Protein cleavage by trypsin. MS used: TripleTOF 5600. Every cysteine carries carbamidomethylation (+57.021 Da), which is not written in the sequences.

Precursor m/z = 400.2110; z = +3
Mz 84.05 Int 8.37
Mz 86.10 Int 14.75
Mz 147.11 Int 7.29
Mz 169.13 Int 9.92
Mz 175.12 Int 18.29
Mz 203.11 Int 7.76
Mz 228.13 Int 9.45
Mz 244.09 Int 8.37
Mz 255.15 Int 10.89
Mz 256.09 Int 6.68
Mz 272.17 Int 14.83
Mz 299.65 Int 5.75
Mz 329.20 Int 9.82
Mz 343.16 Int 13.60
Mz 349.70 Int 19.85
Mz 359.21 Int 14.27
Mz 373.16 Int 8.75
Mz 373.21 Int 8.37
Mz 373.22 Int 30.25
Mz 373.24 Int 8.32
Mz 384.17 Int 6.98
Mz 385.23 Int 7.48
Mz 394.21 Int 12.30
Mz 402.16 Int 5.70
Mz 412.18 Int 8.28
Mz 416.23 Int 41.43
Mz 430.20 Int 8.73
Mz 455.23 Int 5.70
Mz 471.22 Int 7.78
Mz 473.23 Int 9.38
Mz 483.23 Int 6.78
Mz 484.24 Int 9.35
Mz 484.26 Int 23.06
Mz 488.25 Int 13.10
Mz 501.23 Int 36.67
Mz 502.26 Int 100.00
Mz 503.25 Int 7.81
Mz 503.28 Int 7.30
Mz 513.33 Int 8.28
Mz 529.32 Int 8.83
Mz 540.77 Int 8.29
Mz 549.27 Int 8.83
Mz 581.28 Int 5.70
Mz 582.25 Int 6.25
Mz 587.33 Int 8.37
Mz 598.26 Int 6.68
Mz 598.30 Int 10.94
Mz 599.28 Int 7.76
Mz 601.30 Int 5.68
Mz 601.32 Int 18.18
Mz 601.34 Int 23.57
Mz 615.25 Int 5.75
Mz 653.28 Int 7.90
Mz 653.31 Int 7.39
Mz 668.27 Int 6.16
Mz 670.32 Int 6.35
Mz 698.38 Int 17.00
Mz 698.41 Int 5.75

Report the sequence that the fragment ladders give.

Precursor: m/z 400.2110; charge: 3+; neutral mass: 1197.611 Da.

We read the y series from the C-terminus, starting from water plus a proton (19.018):
y1 175.12: +156.10 = R
y2 272.17: +97.05 = P
y3 373.22: +101.05 = T
y4 502.26: +129.04 = E
y5 601.32: +99.06 = V
y6 698.38: +97.06 = P
The last y ion falls 500.24 short of MH+, which corresponds to a gap (residues unknown)

Stepping through the b ions from the N-terminus, beginning from a proton (1.007):
b2 228.13: +227.12 = possibly A + R, or L/I + N, or Q + V (order not shown)
b3 343.16: +115.03 = D
b4 430.20: +87.04 = S
b5 501.23: +71.03 = A

Reading, N- to C-terminus: (227.12 Da)DSAPVETPR (unresolved stretches are given as masses).

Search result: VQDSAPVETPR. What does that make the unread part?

Gap 227.12 -> VQ (227.127)
Calculated mass 1197.599 Da; observed 1197.611 Da.

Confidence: fairly confident
Identified fragments: {"175.12": "y1", "228.13": "b2", "272.17": "y2", "343.16": "b3", "349.70": "y6^2", "373.22": "y3", "402.16": "int(QDSA)", "412.18": "b4-H2O", "430.20": "b4", "483.23": "b5-H2O", "484.26": "y4-H2O", "501.23": "b5", "502.26": "y4", "601.32": "y5", "698.38": "y6"}